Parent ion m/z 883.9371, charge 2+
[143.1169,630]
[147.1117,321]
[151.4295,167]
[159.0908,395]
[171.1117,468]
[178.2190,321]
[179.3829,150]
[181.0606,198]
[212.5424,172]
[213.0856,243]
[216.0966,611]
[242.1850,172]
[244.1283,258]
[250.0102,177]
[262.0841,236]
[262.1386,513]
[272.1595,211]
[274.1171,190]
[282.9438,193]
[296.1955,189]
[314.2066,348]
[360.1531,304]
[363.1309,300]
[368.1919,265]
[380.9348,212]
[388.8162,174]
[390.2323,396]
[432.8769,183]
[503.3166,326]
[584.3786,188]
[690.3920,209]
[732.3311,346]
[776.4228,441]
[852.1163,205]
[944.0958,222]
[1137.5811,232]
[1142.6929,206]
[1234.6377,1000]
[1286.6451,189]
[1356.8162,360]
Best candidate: AVTNM[+15.9949]PDFVSWIKDK
Est. probability: 0.99
Other candidates: none found
Modified residues: oxidation on M5 | Calculated monoisotopic mass: 1765.8709 Da | Error: -6.4 ppm | Share of listed intensity explained: 66% | Protein: Ribosomal RNA small subunit methyltransferase G (rsmG, A5FJ42) | Position in protein: 136-150 | Order taken from the database: A1-V2, N4-M5, D7-V9, S10-W11
Peak annotations: y1 at 147.11, y2 at 262.14, y3 at 390.23, y4 at 503.32, y6 at 776.42, y9 at 1137.58, y10 at 1234.64, b2 at 171.11, b3 at 272.16, y2-18 at 244.13, b4-18 at 368.19, a2 at 143.12, internal-PD at 213.09, internal-TN at 216.10, internal-IK at 242.19, internal-NM[+15.9949] at 262.08, internal-SW at 274.12, internal-PDF at 360.15, internal-TNM[+15.9949] at 363.13, internal-PDFVSW at 732.33, Imm-W at 159.09

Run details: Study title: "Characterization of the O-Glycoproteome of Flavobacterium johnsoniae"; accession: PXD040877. Sample from Flavobacterium johnsoniae UW101. Experimental condition: strain: UW101; material: soluble fraction; extract: SDS-PAGE gel bands, trypsin digest. Digestion protease: trypsin. Instrument = Orbitrap Fusion Lumos.